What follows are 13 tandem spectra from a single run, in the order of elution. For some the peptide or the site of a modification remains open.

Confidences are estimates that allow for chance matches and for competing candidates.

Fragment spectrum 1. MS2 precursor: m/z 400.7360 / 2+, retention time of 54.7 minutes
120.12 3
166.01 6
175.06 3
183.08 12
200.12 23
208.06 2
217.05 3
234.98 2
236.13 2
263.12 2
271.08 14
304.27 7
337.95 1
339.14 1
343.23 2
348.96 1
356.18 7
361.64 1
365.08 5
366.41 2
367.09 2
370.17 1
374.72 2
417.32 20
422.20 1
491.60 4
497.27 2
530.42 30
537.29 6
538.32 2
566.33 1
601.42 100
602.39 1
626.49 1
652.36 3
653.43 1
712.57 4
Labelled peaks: y1 (175.06), y2 (304.27), y3 (417.32), y4 (530.42), y5 (601.42), b2 (200.12), b3 (271.08), b5 (497.27), y6-NH3 (712.57), b2-NH3 (183.08), y5 13C (602.39)
Peptide call: AQALLER
How sure: high, 90%
Share of listed intensity explained: 77%

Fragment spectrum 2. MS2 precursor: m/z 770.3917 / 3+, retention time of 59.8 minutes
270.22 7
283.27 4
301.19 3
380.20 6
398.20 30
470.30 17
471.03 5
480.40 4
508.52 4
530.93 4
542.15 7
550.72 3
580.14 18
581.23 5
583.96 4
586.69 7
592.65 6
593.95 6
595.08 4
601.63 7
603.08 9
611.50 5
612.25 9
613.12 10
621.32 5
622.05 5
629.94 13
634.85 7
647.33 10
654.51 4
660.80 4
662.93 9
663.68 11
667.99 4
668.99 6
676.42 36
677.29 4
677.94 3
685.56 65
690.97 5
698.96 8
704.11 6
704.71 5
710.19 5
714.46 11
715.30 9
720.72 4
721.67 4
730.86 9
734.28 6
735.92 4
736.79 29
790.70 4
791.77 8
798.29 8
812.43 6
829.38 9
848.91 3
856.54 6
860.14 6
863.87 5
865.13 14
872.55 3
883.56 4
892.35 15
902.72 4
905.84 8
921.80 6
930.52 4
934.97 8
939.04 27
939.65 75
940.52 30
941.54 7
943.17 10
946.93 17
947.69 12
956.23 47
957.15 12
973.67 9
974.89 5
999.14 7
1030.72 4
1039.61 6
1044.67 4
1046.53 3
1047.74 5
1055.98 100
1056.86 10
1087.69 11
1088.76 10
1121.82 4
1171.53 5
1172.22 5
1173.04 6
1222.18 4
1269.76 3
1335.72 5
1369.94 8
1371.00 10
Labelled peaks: y3 (301.19), y4 (398.20), y7 (714.46), y9 (939.65), y9++ (470.30), y12++ (611.50), y14 (1335.72), y18++ (865.13), y19++ (943.17), y21++ (1055.98), y22+++ (736.79), b5 (580.14), b9 (973.67), b10 (1030.72), b11 (1087.69), b13++ (621.32), b14++ (685.56), b16++ (798.29), b18++ (892.35), b19++ (956.23), b13-H2O++ (612.25), b14-H2O++ (676.42), b19-H2O++ (946.93), b5 13C (581.23), y9 13C (940.52)
Peptide call: TPPQRPAPQGGPGQPQGMQPPGK picked at isotope +1
How sure: low, 40%
Alternative assignments: TPPQRPAPQGGPGQ(+0.98)PQGMQPPGK [very low, 35%]

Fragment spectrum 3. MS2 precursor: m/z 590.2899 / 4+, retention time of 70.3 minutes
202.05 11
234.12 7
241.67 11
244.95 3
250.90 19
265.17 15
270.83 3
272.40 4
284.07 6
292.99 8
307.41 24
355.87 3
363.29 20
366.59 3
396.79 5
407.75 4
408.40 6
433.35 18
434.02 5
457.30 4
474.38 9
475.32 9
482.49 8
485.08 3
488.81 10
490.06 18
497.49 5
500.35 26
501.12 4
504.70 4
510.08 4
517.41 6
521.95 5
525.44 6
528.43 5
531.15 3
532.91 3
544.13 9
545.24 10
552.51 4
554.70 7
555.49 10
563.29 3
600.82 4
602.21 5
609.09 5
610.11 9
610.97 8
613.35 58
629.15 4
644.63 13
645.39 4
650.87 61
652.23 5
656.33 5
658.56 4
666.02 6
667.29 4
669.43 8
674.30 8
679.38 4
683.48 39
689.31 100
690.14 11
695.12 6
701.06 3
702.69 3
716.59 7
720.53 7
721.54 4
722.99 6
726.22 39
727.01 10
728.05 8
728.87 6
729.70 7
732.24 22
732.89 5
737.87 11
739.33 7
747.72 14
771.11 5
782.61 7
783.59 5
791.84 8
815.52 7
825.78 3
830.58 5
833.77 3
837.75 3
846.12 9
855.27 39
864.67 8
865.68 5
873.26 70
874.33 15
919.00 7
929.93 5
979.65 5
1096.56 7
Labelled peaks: y3 (363.29), y4 (500.35), y4++ (250.90), y5 (613.35), y5++ (307.41), y8++ (490.06), y12++ (747.72), y14++ (855.27), y16+++ (650.87), y17+++ (689.31), y18+++ (732.24), b13+++ (544.13), b14++ (873.26), y14-H2O++ (846.12), a2 (265.17), b7 or b14-NH3++ (864.67)
Peptide call: YEDIKSKEEQELHDIHSTR picked at isotope +1
How sure: low, 50%
Alternative assignments: YEDIKSKEEQ(+0.98)ELHDIHSTR [very low, 25%]

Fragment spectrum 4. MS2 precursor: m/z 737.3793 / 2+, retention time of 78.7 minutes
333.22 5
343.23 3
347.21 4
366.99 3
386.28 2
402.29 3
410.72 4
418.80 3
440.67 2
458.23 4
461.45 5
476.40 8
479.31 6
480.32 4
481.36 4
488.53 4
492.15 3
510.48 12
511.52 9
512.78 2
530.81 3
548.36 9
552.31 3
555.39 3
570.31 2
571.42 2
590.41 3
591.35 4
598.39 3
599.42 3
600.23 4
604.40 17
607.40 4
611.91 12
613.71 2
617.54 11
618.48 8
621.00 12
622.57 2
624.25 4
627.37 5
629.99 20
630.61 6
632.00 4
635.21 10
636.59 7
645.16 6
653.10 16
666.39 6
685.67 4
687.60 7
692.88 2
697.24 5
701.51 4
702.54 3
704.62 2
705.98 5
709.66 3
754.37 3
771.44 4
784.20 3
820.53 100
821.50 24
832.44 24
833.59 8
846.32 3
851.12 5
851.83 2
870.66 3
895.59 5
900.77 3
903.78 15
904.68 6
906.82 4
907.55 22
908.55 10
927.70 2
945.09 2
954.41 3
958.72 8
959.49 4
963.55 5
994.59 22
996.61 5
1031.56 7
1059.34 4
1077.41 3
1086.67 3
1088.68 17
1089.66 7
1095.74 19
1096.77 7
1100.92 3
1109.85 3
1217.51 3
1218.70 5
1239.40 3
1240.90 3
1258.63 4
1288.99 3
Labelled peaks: y4 (476.40), y6 (604.40), y8 (832.44), y9 (903.78), y10 (1031.56), y11 (1088.68), b6 (570.31), y7-H2O (701.51), b6-H2O (552.31), y8 13C (833.59), y9 13C (904.68), y11 13C (1089.66)
Peptide call: LAAEGQAIDGAELSK picked at isotope +1
How sure: high, 85%
Share of listed intensity explained: 17%

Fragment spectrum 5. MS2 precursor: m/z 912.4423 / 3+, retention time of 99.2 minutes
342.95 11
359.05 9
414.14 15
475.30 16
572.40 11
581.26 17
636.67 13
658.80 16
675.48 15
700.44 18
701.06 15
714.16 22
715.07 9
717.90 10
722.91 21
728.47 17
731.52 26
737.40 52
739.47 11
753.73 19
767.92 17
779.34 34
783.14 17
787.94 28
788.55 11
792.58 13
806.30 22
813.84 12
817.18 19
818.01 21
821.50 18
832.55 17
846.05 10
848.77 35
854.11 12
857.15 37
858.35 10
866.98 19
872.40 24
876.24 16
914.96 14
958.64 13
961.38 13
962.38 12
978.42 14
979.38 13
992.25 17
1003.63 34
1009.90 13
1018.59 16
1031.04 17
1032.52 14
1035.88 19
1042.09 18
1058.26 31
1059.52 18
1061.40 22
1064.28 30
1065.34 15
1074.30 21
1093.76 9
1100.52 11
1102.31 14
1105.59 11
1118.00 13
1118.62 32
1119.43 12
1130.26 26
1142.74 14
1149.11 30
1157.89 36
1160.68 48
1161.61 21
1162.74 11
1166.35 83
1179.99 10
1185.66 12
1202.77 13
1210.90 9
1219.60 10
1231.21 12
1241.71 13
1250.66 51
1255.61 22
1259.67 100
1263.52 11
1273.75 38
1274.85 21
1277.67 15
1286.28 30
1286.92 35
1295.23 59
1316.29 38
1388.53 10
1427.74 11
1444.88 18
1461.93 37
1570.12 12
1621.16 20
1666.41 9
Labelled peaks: y4 (475.30), y9 (1003.63), y10 (1118.62), y11 (1219.60), y14++ (788.55), y19++ (1074.30), b11 (1160.68), b12 (1273.75), b16++ (866.98), b22++ (1166.35), b23++ (1259.67), b24++ (1295.23), y10-H2O (1100.52), b11-H2O (1142.74), b22-H2O++ (1157.89), b23-H2O++ (1250.66), b24-H2O++ (1286.28), y6-H2O or b7-NH3 (700.44), y7 or b8 (832.55), b19++ or y18++ (1009.90), y10 13C (1119.43), b11 13C (1161.61), b12 13C (1274.85)
Peptide call: GDVAFVKDQTVIQN(+0.98)TDGNNNEAWAK
How sure: low, 55%
Alternative assignments: GDVAFVKDQ(+0.98)TVIQNTDGNNNEAWAK [very low, 25%]; GDVAFVKDQTVIQ(+0.98)NTDGNNNEAWAK [very low, 15%]; GDVAFVKDQTVIQNTDGNNNEAWAK picked at isotope +1 [very low, 5%]

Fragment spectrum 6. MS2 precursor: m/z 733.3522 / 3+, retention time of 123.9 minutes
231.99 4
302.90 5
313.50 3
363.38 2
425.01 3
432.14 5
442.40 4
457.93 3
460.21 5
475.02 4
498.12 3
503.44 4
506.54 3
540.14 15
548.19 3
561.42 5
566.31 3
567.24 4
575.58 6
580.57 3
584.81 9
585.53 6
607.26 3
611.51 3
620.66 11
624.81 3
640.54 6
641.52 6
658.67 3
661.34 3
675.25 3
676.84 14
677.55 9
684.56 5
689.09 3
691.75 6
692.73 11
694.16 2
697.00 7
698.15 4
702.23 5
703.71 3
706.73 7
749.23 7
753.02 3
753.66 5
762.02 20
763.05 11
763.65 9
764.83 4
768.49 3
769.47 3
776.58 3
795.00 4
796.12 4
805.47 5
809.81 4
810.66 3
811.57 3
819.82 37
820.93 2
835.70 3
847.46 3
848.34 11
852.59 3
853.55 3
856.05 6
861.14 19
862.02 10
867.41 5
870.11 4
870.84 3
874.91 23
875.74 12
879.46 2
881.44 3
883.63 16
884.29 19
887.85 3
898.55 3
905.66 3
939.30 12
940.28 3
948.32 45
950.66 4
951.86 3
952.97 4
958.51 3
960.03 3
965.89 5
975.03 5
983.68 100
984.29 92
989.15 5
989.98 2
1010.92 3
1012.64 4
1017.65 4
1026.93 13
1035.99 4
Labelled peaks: y7 (881.44), y10++ (584.81), y11++ (620.66), y12++ (676.84), y14++ (762.02), y15++ (819.82), y17++ (948.32), y18++ (983.68), b2 (231.99), b6 (675.25), b9 (958.51), b16++ (848.34), y16++ or b17++ (883.63)
Peptide call: AC(+57.02)AEQDGILASAEQLHAAWR picked at isotope +1
How sure: moderate, 80%
Alternative assignments: AC(+57.02)AEQDGILASAEQ(+0.98)LHAAWR [very low, 5%]

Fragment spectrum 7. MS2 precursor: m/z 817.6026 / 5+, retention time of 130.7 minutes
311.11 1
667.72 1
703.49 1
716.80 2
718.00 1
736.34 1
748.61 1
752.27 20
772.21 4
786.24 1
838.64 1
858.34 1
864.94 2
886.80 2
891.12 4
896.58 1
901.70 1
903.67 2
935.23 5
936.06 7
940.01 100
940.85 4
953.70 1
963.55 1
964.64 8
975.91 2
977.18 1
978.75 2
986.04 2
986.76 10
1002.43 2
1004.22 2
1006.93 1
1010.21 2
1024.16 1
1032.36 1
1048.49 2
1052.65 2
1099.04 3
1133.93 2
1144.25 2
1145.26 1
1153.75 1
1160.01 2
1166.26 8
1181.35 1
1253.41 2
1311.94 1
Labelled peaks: y16++ (940.01), y29+++ (1144.25)
Peptide call: AASVPVEFQEHHLSEVQNMASEEKLEQVLSSMKENK picked at isotope +1
How sure: low, 40%
Alternative assignments: AASVPVEFQEHHLSEVQN(+0.98)MASEEKLEQVLSSMKENK [very low, 20%]; AASVPVEFQ(+0.98)EHHLSEVQNMASEEKLEQVLSSMKENK [very low, 10%]; AASVPVEFQEHHLSEVQ(+0.98)NMASEEKLEQVLSSMKENK [very low, 10%]

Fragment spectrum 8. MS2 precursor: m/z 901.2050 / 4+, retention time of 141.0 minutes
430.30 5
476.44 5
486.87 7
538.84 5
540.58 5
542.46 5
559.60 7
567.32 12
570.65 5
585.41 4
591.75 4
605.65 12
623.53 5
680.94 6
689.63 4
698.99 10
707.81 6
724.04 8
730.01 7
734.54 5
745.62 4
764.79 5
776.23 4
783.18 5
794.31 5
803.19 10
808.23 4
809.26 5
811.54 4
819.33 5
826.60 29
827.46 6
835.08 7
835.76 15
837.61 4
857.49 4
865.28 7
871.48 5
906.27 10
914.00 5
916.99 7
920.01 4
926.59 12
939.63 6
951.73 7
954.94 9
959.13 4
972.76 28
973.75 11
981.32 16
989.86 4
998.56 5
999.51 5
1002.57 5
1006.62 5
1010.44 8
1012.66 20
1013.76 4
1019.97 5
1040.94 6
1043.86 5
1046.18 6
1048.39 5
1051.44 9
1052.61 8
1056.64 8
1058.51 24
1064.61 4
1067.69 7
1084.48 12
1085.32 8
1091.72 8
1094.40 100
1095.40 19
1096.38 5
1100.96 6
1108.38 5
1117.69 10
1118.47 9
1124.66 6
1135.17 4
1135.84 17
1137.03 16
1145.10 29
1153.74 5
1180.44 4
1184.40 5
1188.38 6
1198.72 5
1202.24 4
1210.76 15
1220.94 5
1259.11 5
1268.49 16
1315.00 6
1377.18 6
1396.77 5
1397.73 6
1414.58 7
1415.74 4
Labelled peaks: y5 (605.65), y6 (734.54), y7 (835.76), y8 (972.76), y9 (1135.84), y13++ (803.19), y18++ (1094.40), y20++ (1210.76), y21++ (1268.49), y23+++ (926.59), y27+++ (1058.51), b8 (826.60), b9 (939.63), b10 (1067.69), b8 13C (827.46), y8 13C (973.75)
Peptide call: AC(+57.02)VVHGSDLKDMTPEQ(+0.98)LDDILKYHTEIVFAR
How sure: low, 60%
Alternative assignments: AC(+57.02)VVHGSDLKDMTPEQLDDILKYHTEIVFAR picked at isotope +1 [very low, 35%]

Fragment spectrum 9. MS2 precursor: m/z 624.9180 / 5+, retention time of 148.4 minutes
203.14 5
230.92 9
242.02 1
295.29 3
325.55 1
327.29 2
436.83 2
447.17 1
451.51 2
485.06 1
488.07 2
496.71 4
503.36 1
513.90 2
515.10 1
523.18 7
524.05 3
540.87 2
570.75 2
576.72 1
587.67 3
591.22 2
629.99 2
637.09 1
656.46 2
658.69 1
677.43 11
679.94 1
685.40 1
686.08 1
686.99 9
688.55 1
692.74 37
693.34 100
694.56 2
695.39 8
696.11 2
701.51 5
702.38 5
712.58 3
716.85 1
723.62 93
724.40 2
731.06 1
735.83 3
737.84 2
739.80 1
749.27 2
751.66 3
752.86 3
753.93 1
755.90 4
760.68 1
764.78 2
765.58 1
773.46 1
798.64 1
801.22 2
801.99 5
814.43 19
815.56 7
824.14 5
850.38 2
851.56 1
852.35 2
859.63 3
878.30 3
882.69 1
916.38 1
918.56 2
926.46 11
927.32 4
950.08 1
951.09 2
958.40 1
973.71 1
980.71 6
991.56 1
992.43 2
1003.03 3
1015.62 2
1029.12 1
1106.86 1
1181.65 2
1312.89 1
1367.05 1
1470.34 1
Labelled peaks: y7 (878.30), y8++ (496.71), y12++ (735.83), y13++ (801.22), y17+++ (693.34), b2 (230.92), y17-H2O+++ (686.99), a2 (203.14), y15++ or y23+++ (926.46)
Peptide call: TEIAFRPNDPKSYMTYVDNIDN(+0.98)FLKK
How sure: moderate, 70%
Alternative assignments: TEIAFRPNDPKSYMTYVDN(+0.98)IDNFLKK [very low, 15%]

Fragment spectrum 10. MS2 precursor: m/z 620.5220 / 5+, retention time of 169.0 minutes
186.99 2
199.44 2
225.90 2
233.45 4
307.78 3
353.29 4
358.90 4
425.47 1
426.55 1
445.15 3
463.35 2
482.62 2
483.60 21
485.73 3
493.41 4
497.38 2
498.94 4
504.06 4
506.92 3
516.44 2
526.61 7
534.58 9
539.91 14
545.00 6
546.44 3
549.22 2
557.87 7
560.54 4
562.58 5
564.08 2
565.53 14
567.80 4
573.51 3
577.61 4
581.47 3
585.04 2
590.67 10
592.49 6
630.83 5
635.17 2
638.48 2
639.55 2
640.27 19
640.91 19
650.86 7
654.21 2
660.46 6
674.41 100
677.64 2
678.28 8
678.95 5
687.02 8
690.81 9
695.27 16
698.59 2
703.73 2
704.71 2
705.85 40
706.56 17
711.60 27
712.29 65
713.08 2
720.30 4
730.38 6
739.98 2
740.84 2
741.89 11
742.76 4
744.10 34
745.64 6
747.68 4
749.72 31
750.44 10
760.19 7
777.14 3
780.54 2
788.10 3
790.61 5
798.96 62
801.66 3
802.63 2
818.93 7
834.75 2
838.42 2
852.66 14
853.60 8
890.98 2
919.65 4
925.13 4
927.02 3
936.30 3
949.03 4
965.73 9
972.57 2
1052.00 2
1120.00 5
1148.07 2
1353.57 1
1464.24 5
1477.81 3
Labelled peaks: y5 (560.54), y11++ (640.27), y13 (1477.81), y18+++ (674.41), y20+++ (749.72), b5 (592.49), b7 (852.66), b8 (965.73), b8++ (483.60), b9++ (539.91), b10++ (590.67), b12++ (690.81), b6 or y19-H2O+++ (705.85), b7 13C (853.60)
Peptide call: HIPDEIFLLTAEQIAQEVSEHHLSQGR picked at isotope +1
How sure: low, 55%
Alternative assignments: HIPDEIFLLTAEQIAQEVSEHHLSQ(+0.98)GR [very low, 35%]

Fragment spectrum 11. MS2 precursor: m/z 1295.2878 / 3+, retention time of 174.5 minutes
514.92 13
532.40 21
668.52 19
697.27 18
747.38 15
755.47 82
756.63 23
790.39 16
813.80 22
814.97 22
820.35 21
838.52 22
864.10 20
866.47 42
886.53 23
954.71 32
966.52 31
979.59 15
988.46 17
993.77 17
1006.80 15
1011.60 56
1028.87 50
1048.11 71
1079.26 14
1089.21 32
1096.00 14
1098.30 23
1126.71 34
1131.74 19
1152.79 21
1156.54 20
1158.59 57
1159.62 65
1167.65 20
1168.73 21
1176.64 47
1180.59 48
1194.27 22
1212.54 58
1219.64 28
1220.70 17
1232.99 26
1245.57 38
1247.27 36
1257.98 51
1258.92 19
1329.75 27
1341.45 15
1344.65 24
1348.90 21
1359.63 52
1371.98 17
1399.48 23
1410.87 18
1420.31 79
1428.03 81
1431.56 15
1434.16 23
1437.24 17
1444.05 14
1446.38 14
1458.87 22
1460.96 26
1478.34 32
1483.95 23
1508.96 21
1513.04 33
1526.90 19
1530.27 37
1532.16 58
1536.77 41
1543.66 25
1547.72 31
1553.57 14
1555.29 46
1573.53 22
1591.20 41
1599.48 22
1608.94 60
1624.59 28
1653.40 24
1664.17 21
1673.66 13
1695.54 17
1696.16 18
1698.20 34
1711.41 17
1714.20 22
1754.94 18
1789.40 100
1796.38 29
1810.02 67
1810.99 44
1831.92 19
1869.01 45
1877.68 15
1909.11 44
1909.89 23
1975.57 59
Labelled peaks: y6 (668.52), y7 (755.47), y9 (954.71), y10 (1011.60), y11 (1158.59), y12 (1257.98), y15 (1696.16), y19++ (1098.30), y22++ (1212.54), b13 (1460.96), b14 (1532.16), b18++ (988.46), b25++ (1437.24), b29++ (1608.94), y10-H2O (993.77), b10-NH3 (1131.74), b19-H2O++ (1028.87), b11 or y33+++ (1219.64), y7 13C (756.63), y12 13C (1258.92)
Peptide call: DLDKANYLSQALQAGTVWVN(+0.98)C(+57.02)YDVFGAQSPFGGYK
How sure: very low, 25%
Alternative assignments: DLDKANYLSQALQ(+0.98)AGTVWVNC(+57.02)YDVFGAQSPFGGYK [very low, 15%]; DLDKANYLSQ(+0.98)ALQAGTVWVNC(+57.02)YDVFGAQSPFGGYK [very low, 15%]; DLDKANYLSQALQAGTVWVNC(+57.02)YDVFGAQSPFGGYK picked at isotope +1 [very low, 5%]

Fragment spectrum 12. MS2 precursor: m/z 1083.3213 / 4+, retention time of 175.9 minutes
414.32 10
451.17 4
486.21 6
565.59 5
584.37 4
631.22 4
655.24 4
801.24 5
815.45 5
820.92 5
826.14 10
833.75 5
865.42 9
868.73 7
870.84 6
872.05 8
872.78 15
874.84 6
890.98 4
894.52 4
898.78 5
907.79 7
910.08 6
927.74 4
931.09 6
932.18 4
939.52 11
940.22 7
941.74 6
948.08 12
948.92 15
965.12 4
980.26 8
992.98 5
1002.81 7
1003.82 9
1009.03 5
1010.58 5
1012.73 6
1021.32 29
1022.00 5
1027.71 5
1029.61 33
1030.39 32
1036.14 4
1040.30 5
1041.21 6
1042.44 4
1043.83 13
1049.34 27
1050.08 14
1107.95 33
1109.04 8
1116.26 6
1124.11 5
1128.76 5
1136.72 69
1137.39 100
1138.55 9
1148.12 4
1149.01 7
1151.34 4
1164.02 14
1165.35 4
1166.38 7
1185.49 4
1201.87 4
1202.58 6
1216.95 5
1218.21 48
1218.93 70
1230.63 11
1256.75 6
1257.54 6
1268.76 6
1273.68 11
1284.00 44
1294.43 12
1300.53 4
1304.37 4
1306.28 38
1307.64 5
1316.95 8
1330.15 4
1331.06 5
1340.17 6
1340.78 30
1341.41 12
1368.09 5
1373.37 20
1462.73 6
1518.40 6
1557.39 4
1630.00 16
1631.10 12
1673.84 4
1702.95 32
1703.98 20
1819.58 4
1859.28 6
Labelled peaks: y4 (414.32), y12 (1316.95), y15 (1630.00), y21++ (1136.72), y22++ (1218.21), y23++ (1284.00), y24++ (1340.17), b15++ (826.14), b17++ (948.08), b18++ (1029.61), b23++ (1294.43), b33+++ (1230.63), b35+++ (1306.28), a9 (939.52), b20++ or y20++ (1107.95), y15 13C (1631.10)
Peptide call: SAIRDNNPVVVLENELMYGVPFELPSEAQSKDFLIPIGK picked at isotope +1
How sure: high, 90%
Share of listed intensity explained: 31%

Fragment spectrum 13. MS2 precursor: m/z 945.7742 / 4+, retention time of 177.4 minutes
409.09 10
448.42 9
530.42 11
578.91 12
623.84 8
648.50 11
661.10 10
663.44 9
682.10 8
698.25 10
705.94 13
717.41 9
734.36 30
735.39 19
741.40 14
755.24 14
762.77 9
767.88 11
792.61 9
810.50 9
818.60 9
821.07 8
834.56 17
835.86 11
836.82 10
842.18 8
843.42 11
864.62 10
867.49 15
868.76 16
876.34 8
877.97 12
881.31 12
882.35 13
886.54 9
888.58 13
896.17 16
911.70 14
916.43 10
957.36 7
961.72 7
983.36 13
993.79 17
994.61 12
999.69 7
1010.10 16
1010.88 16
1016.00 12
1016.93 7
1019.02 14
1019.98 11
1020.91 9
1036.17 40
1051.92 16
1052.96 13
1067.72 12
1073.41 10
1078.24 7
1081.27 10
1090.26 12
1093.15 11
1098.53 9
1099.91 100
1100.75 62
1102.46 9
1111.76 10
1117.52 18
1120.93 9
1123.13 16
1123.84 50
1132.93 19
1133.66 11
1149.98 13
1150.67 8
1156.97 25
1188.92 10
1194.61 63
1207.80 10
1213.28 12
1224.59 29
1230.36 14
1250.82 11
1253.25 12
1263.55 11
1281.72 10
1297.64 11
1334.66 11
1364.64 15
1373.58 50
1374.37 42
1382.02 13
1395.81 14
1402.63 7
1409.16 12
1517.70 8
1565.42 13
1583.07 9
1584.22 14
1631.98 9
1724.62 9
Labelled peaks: y4 (448.42), y6 (648.50), y8 (834.56), y19++ (1016.00), y21++ (1099.91), y26++ (1373.58), y28+++ (999.69), b15 (1583.07), b17++ (876.34), b21++ (1073.41), y5-NH3 (530.42), y18-H2O++ (957.36), b22-H2O++ (1120.93), y11 or b11 (1132.93)
Peptide call: SLLVTLASHLPSDFTPAVHASLDKFLANVSTVLTSK
How sure: very high, 99%
Share of listed intensity explained: 18%

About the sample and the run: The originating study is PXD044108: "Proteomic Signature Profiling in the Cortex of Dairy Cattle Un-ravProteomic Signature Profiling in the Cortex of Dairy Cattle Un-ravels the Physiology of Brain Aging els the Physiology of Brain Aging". Derived from Bos taurus. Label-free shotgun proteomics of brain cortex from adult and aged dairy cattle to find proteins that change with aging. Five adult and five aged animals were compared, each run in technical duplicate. Sample conditions: material: brain cortex; health: healthy; treatment: adult (7-12 years). The protein sample was treated with trypsin for digestion. Spectra were acquired by CID fragmentation; the instrument was LTQ Orbitrap. The fragment scans are low resolution (about ±0.5 m/z).